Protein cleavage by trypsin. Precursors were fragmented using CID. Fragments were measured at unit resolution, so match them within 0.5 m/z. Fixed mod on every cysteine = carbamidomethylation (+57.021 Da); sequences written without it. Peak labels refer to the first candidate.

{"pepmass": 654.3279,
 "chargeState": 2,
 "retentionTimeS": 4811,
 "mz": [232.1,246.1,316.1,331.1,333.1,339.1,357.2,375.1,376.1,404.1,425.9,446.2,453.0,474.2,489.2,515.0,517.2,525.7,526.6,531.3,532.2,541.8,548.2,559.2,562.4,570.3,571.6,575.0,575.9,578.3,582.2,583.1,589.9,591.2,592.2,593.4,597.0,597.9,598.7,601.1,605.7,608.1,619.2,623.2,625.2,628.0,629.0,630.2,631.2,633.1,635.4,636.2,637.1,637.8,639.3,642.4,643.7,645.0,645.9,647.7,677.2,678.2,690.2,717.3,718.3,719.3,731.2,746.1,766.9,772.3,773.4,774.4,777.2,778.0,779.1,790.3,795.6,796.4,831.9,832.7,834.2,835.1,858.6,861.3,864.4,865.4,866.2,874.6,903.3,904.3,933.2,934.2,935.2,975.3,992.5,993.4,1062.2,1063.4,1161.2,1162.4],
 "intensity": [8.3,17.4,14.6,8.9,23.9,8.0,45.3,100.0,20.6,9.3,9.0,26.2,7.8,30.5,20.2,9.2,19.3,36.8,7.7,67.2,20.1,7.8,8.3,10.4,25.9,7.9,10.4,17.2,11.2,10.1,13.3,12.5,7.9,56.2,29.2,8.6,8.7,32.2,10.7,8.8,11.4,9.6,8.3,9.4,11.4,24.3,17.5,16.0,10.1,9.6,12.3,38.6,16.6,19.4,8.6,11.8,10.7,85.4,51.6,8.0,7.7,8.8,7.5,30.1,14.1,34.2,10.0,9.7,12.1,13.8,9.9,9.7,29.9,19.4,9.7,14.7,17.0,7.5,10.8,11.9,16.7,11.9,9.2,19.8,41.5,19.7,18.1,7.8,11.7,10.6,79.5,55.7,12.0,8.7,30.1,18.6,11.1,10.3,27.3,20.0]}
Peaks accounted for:
* 246.1 = y2
* 375.1 = y3
* 474.2 = y4
* 531.3 = y5
* 717.3 = y6
* 864.4 = y7
* 992.5 = y8
* 562.4 = y9^2
* 597.9 = y10^2
* 316.1 = b3
* 591.2 = b5
* 777.2 = b6
* 834.2 = b7
* 933.2 = b8
* 357.2 = y3-H2O
* 645.0 = p-H2O^2
* 376.1 = y3 isotope
* 532.2 = y5 isotope
* 592.2 = b5 isotope
* 718.3 = y6 isotope
* 778.0 = b6 isotope
* 865.4 = y7 isotope
* 934.2 = b8 isotope
* 993.4 = y8 isotope
Best hit: (ac)-AAMQFWGVEVK
Probability correct: 0.99
Formula: C61H90N14O16S; Bond coverage: 9 of 10; Order not shown by the fragments: V10-K11